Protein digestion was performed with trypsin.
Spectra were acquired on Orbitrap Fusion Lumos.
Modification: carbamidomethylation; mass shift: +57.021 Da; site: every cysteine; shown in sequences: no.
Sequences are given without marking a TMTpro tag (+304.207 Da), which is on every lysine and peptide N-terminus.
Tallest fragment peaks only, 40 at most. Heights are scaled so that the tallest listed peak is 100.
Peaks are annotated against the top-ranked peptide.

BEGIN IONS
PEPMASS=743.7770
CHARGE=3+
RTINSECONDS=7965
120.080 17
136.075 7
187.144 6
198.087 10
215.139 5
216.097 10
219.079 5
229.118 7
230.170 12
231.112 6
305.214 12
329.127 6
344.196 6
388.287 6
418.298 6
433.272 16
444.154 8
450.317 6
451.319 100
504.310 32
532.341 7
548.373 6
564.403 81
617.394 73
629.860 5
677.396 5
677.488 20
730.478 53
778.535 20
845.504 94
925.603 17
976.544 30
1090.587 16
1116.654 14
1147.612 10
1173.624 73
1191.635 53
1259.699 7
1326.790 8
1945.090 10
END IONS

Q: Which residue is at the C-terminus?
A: It is lysine (K).

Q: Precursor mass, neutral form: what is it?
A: 2228.309 Da, from (m/z − 1.00728) × 3.

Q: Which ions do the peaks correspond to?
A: 451.32 [y1]; 564.40 [y2]; 677.49 [y3]; 778.54 [y4]; 925.60 [y5]; 433.27 [b1]; 504.31 [b2]; 617.39 [b3]; 730.48 [b4]; 845.50 [b5]; 976.54 [b6]; 1090.59 [b7]; 1191.64 [b8]; 1173.62 [b8-H2O]; 187.14 [TL-CO internal]; 198.09 [NT-H2O internal]; 215.14 [TL internal]; 216.10 [NT internal]; 229.12 [ID internal]; 120.08 [imm F]; 305.21 [cleaved tag]

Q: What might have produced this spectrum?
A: QALIDMNTLFTLLK
How sure: high